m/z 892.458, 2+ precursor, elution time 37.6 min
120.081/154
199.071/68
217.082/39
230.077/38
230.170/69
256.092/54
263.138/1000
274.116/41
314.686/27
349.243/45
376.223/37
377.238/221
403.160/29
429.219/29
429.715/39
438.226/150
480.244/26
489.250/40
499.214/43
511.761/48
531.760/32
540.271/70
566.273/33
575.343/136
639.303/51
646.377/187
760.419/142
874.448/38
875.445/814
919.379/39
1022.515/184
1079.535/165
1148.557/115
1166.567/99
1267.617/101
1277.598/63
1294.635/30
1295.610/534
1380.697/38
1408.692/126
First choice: (tmt)-FPTANDFGSEIIPF, probability 99%
Modified residues: a TMT 6/10/11-plex tag on the N-terminus
Chemical formula: C82[13C]4H123N16[15N]O24
Calculated mass: 1782.9031 Da
Bonds covered: 11 of 13
Measured neutral mass: 1782.901 Da
Specificity: one end was not made by the enzyme
Fragment assignments:
120.081 imm. F
199.071 int. SE-H2O
217.082 int. SE
230.077 int. ND
230.170 tag ion
263.138 y2
349.243 a1
376.223 y3
377.238 b1
499.214 int. PTAND
575.343 b3
646.377 b4
760.419 b5
875.445 b6
1022.515 b7
1079.535 b8
1148.557 b9-H2O
1166.567 b9
1267.617 a10
1277.598 b10-H2O
1295.610 b10
1380.697 a11
1408.692 b11

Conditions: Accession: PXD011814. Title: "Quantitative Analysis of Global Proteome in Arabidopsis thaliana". Species: Arabidopsis thaliana. Experimental condition: material: seedling. Digestion enzyme: trypsin. Mass spectrometer Q Exactive, fragmentation HCD.